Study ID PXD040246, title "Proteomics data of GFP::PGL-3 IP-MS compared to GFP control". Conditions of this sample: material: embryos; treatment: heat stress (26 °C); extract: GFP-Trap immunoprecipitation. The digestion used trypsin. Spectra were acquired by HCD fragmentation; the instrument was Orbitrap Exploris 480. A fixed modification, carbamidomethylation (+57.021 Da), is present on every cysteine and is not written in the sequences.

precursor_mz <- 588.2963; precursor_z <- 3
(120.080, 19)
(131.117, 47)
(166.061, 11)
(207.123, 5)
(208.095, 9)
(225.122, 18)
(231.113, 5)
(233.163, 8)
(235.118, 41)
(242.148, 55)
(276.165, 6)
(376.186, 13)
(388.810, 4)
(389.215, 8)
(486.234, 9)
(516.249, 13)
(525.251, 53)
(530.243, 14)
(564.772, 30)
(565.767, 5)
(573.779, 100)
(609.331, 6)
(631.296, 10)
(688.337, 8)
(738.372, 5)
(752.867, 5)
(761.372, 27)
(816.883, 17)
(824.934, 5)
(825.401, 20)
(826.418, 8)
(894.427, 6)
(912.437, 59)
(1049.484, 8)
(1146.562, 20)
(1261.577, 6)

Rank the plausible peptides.
- LQFLDPHSSEFSVTR - 99%

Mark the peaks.
276.165	y2
609.331	y5
738.372	y6
825.401	y7
912.437	y8
1049.484	y9
525.251	y9^2
1146.562	y10
573.779	y10^2
1261.577	y11
631.296	y11^2
761.372	y13^2
242.148	b2
389.215	b3
894.427	y8-18
516.249	y9-18^2
564.772	y10-18^2
816.883	y14-17^2
225.122	b2-17
207.123	int. PH-28
235.118	int. PH
376.186	int. FLD
120.080	F immonium

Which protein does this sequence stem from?
Lon protease homolog, mitochondrial (lonp-1, O44952), residues 434 to 448.

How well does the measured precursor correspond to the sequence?
Error -0.9 ppm vs. calculated m/z 588.2968.